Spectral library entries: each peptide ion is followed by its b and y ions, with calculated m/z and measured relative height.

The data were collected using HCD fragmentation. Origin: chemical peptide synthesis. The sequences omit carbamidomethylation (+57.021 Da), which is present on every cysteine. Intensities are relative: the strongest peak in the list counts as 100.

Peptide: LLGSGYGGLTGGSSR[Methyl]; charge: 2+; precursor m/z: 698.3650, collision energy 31
189.13 3 y1
227.18 27 b2
276.17 2 y2
284.20 11 b3
363.20 3 y3
371.23 3 b4
420.22 8 y4
428.25 3 b5
477.24 30 y5
484.74 3 y10++
513.25 2 y11++
556.77 2 y12++
578.29 49 y6
585.28 8 y13++
591.31 2 b6
641.82 10 y14++
691.37 14 y7
705.36 2 b8
748.39 32 y8
805.42 100 y9
968.48 25 y10
1025.50 35 y11
1112.53 15 y12
1169.55 67 y13
1282.64 3 y14

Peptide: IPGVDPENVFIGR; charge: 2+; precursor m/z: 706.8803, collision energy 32
175.12 2 y1
211.14 5 b2
232.14 5 y2
268.17 7 b3
345.22 3 y3
367.23 4 b4
466.25 6 y8++
482.26 13 b5
492.29 7 y4
523.77 2 y9++
591.36 3 y5
650.34 78 y12++
705.40 6 y6
834.45 3 y7
931.50 100 y8
1046.53 27 y9
1145.59 4 y10
1202.62 20 y11
1299.67 5 y12

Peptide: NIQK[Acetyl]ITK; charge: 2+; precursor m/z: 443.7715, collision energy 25
147.11 41 y1
228.13 30 b2
248.16 10 y2
330.21 2 y5++
356.19 5 b3
361.24 4 y3
386.75 16 y6++
526.30 6 b4
531.35 26 y4
659.41 100 y5
740.43 3 b6
772.49 6 y6

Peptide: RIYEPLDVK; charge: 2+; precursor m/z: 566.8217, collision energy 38
147.11 34 y1
246.18 26 y2
270.19 2 b2
281.65 1 b4++
330.18 2 b5++
361.21 3 y3
433.26 6 b3
562.30 46 b4
571.34 3 y5
659.35 6 b5
772.44 8 b6
887.46 100 b7
986.53 3 b8

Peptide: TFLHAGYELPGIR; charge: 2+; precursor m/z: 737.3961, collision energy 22
175.12 7 y1
249.12 14 b2
362.21 8 b3
442.28 29 y4
499.27 47 b4
555.36 22 y5
556.80 100 y10++
570.30 61 b5
613.34 64 y11++
627.32 8 b6
684.40 18 y6
686.87 3 y12++
790.39 12 b7
847.47 16 y7
904.49 92 y8
919.43 16 b8
975.53 79 y9
1032.51 26 b9
1112.58 22 y10
1299.67 3 b12

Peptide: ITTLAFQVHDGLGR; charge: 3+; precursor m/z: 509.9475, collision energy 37
175.12 8 y1
215.14 59 b2
232.14 9 y2
316.19 5 b3
327.67 26 y6++
345.22 3 y3
377.20 11 y7++
402.25 97 y4
441.23 7 y8++
514.77 27 y9++
517.27 48 y5
550.29 29 y10++
606.83 7 y11++
654.33 100 y6
657.35 4 y12++
753.40 65 y7
881.46 39 y8
1028.53 36 y9
1099.56 34 y10
1212.65 5 y11

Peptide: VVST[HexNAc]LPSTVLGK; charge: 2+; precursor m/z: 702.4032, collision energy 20
199.14 62 b2
286.18 9 b3
317.22 3 y3
603.33 7 y10++
701.42 100 y7
814.50 15 y8
1118.63 2 y9
1205.66 14 y10

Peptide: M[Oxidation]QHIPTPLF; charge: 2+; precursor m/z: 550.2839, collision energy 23
166.09 53 y1
279.17 3 y2
362.68 7 b6++
376.22 82 y3
411.20 52 b7++
413.16 4 b3
467.74 91 b8++
477.27 3 y4
526.24 42 b4
574.32 12 y5
623.30 2 b5
724.34 100 b6
934.48 54 b8

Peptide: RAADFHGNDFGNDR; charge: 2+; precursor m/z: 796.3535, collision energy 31
175.12 53 y1
228.15 2 b2
290.15 2 y2
299.18 3 b3
414.21 100 b4
435.20 1 b8++
461.21 4 y4
492.72 6 b9++
516.22 2 y9++
561.28 6 b5
566.25 2 b10++
589.75 1 y10++
594.76 3 b11++
608.28 98 y5
651.78 4 b12++
682.78 1 y12++
698.34 9 b6
709.30 7 b13++
718.30 4 y13++
723.31 4 y6
755.36 4 b7
837.35 1 y7
869.40 3 b8
894.37 9 y8
984.43 76 b9
1031.43 9 y9
1131.50 2 b10
1178.50 62 y10
1188.52 3 b11
1293.52 3 y11
1302.56 2 b12
1364.56 3 y12
1417.59 34 b13
1435.60 11 y13

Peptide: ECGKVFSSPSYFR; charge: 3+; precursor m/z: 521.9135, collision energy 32
175.12 10 y1
290.08 4 b2
322.19 9 y2
335.17 80 y5++
378.69 5 y6++
404.69 1 b7++
475.20 1 b4
485.25 26 y3
572.28 76 y4
574.27 4 b5
609.32 1 y10++
637.83 3 y11++
669.34 100 y5
717.85 2 y12++
721.33 2 b6
756.37 14 y6
808.37 2 b7
843.40 14 y7
895.40 1 b8
990.47 8 y8
1089.54 3 y9